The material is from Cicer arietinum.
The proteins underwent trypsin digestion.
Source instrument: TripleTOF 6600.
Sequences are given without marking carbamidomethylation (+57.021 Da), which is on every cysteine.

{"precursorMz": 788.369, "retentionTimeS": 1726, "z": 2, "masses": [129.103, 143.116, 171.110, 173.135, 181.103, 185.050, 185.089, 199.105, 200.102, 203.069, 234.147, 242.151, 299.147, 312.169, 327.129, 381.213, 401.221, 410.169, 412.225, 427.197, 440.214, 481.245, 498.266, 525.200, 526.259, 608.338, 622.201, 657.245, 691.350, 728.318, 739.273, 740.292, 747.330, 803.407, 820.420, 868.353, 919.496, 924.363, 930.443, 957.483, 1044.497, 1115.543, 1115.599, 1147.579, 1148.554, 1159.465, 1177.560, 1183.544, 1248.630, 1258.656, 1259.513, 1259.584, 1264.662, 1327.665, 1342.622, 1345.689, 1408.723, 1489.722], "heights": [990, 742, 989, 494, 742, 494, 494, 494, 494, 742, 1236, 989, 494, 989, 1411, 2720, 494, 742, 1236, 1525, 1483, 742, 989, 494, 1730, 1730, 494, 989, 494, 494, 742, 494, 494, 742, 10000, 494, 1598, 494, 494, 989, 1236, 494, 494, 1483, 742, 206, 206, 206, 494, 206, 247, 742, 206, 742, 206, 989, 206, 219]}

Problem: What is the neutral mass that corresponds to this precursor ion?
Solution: 1574.723 Da; that is (m/z − 1.00728) times 2.

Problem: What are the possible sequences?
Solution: DDPTNNVPDNIFSK
Estimated probability: 99%
Also possible: none

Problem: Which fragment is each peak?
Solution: 234.147 -> y(2) | 381.213 -> y(3) | 608.338 -> y(5) | 820.420 -> y(7) | 919.496 -> y(8) | 1147.579 -> y(10) | 1248.630 -> y(11) | 1345.689 -> y(12) | 657.245 -> b(6) | 129.103 -> y(1)-18 | 803.407 -> y(7)-17 | 1327.665 -> y(12)-18 | 525.200 -> b(5)-18 | 203.069 -> a(2) | 327.129 -> internal PDN | 427.197 -> internal PTNN | 440.214 -> internal PDNI

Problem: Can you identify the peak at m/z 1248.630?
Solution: The peak at m/z 1248.630 comes from y(11), that is, the last 11 residues (TNNVPDNIFSK), charge 1+.